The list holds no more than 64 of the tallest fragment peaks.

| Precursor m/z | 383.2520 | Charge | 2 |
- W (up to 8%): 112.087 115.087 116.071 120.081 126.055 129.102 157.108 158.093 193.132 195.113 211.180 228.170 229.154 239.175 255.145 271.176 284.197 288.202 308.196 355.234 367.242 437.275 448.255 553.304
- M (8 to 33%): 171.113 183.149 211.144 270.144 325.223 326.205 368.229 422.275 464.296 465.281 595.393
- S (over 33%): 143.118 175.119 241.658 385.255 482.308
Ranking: {"GLLPPLR": "65%", "GILPPLR": "30%"}
Leucine and isoleucine cannot be told apart here.
Neutral mass: 764.489 Da
Peak identities under the best match:
- immonium R-NH3, 112.09
- a2, 143.12
- y1-H2O, 157.11
- y1-NH3, 158.09
- b2, 171.11
- y1, 175.12
- int. LP-CO, 183.15
- int. PP, 195.11
- int. LP, 211.14
- y4++, 241.66
- y2-NH3, 271.18
- b3, 284.20
- y2, 288.20
- int. LPP, 308.20
- y3-H2O, 367.24
- y3-NH3, 368.23
- y3, 385.26
- y4-H2O, 464.30
- y4-NH3, 465.28
- y4, 482.31
- y5, 595.39

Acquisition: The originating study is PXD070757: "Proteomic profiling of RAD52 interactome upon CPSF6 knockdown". Species sampled: Homo sapiens. Peptides were produced with trypsin as the protease. Mass spectrometer Q Exactive, fragmentation HCD.